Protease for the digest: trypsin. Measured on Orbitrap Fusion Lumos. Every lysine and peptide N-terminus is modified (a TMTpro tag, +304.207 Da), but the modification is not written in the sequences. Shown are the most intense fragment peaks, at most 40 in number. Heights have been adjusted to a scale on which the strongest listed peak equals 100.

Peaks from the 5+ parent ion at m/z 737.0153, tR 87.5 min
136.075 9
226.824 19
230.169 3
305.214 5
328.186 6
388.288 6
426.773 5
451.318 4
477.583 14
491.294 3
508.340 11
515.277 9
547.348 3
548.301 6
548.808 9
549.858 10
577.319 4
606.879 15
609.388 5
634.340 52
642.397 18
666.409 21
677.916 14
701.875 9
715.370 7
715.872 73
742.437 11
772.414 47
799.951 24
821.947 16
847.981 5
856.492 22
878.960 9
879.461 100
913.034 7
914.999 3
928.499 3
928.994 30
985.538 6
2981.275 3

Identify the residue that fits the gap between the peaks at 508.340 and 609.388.
The gap is 101.048, which matches threonine (T), residue mass 101.048.

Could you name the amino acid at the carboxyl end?
K, lysine.

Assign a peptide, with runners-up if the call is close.
1. KDEDGNYLVDVILDEAANKGTGK (0.99)

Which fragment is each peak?
imm(Y) = 136.075, intact tag = 305.214, LVD internal = 328.186, b2²⁺ = 426.773, y1 = 451.318, b3²⁺ = 491.294, y2 = 508.340, NK internal = 547.348, b4²⁺ = 548.808, y5²⁺ = 549.858, b5²⁺ = 577.319, y6²⁺ = 606.879, y3 = 609.388, b6²⁺ = 634.340, y7²⁺ = 642.397, y4 = 666.409, y8²⁺ = 677.916, b7²⁺ = 715.872, y9²⁺ = 742.437, b8²⁺ = 772.414, y10²⁺ = 799.951, b9²⁺ = 821.947, y11-NH3²⁺ = 847.981, y11²⁺ = 856.492, b10²⁺ = 879.461, y12²⁺ = 913.034, b11²⁺ = 928.994, b12²⁺ = 985.538

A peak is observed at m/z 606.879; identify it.
The peak at m/z 606.879 comes from y6²⁺, that is, the last 6 residues (NKGTGK), charge 2+.

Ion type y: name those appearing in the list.
y1, y2, y3, y4, y5, y6, y7, y8, y9, y10, y11 and y12.